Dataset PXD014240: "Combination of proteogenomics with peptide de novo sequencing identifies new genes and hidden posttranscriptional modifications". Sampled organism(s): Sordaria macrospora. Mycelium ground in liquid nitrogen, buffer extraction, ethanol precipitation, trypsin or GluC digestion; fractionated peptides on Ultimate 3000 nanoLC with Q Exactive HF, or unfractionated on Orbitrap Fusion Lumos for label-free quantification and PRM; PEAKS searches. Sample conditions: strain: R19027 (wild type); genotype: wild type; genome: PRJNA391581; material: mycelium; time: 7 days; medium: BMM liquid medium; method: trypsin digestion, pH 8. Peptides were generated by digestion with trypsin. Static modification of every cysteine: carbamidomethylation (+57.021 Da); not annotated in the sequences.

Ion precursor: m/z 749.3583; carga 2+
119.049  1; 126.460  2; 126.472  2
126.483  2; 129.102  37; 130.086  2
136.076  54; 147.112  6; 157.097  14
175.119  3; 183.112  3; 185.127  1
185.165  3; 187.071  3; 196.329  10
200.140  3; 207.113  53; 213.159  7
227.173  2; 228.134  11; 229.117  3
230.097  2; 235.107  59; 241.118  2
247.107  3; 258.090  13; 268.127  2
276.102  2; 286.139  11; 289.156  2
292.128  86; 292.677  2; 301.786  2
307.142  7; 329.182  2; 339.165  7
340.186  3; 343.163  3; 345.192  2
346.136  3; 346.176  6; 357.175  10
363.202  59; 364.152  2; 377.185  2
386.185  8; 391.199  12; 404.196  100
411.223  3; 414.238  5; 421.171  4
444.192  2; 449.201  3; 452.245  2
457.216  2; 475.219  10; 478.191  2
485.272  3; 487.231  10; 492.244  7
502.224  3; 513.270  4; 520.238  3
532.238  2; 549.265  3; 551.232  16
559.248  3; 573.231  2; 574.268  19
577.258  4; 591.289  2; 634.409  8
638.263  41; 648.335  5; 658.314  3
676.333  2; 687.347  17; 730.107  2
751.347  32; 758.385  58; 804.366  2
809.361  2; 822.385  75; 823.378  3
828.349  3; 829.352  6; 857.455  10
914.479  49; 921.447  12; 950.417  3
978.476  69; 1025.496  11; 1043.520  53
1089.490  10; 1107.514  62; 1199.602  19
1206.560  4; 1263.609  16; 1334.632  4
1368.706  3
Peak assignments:
147.112 → y1
307.142 → y2
404.196 → y3
551.232 → y4
638.263 → y5
751.347 → y6
822.385 → y7
921.447 → y8
978.476 → y9
1107.514 → y10
1263.609 → y12
1334.632 → y13
235.107 → b2
292.128 → b3
391.199 → b4
520.238 → b5
577.258 → b6
676.333 → b7
129.102 → y1-H2O
130.086 → y1-NH3
386.185 → y3-H2O
487.231 → y4-CH4SO
574.268 → y5-CH4SO
687.347 → y6-CH4SO
758.385 → y7-CH4SO
804.366 → y7-H2O
857.455 → y8-CH4SO
914.479 → y9-CH4SO
1043.520 → y10-CH4SO
1089.490 → y10-H2O
1199.602 → y12-CH4SO
502.224 → b5-H2O
559.248 → b6-H2O
658.314 → b7-H2O
207.113 → a2
363.202 → a4
492.244 → a5
549.265 → a6
648.335 → a7
157.097 → int. GV
185.127 → int. AL
187.071 → int. EG
228.134 → int. AGV
229.117 → int. VE
230.097 → int. PC-CO
258.090 → int. PC
268.127 → int. GVE-H2O
286.139 → int. GVE
343.163 → int. GVEG
357.175 → int. AGVE
136.076 → Y immonium
Peptide call: YAGVEGVALSM[Oxidation]PCK (prob. 0.99)
Elemental formula: C64H104N16O21S2 | Monoisotopic mass: 1496.7003 Da | Precursor error: +1.1 ppm | Source protein: L-lactate dehydrogenase (SMACR_01412, A0A8S8ZVU1) | Protein positions: 271-284 | Protein's organism: Sordaria macrospora | Cleavage: one end was not made by the enzyme | Residues the ladder does not order: none